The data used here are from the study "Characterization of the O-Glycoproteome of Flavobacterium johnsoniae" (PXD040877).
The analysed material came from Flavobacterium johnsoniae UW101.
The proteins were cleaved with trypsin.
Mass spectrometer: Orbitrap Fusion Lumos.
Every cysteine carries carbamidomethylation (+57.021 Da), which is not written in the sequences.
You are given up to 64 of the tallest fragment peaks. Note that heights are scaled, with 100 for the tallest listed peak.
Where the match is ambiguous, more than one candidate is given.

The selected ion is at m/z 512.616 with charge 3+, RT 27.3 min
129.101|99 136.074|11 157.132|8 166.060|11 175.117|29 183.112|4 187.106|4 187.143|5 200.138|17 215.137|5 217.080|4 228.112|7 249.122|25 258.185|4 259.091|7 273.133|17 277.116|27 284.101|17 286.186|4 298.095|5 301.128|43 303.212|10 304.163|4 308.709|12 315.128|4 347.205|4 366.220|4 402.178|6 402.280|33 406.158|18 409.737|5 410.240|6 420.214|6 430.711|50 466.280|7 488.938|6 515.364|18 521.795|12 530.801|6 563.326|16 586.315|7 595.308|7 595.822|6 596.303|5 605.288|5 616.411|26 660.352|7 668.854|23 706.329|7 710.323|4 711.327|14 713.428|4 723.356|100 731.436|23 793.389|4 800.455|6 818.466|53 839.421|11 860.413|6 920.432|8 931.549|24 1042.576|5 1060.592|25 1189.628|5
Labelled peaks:
  175.12 y1+
  303.21 y2+
  402.28 y3+
  515.36 y4+
  258.19 y4++
  616.41 y5+
  308.71 y5++
  731.44 y6+
  366.22 y6++
  818.47 y7+
  409.74 y7++
  931.55 y8+
  466.28 y8++
  1060.59 y9+
  530.80 y9++
  1189.63 y10+
  668.85 y11++
  488.94 y12+++
  200.14 b2+
  347.21 b3+
  605.29 b5+
  920.43 b8+
  286.19 y2-NH3+
  713.43 y6-H2O+
  800.46 y7-H2O+
  1042.58 y9-H2O+
  521.80 y9-H2O++
  586.32 y10-H2O++
  183.11 b2-NH3+
  187.14 TL-CO internal
  215.14 TL internal
  217.08 DT internal
  249.12 FE-CO internal
  259.09 EQ(+0.98) internal
  277.12 FE internal
  406.16 FEQ(+0.98) internal
Suggested sequence: AKFEQ(+0.98)LSDTLVKR (prob. 99%)
Modified residues: deamidation on Q5
Chemical formula: C68H114N18O22
Calculated monoisotopic mass: 1534.8355 Da
Protein match: Chaperone protein DnaK (dnaK, A5FGL1)
Location: 297-309
Neutral mass: 1534.826 Da
Residues the ladder does not order: none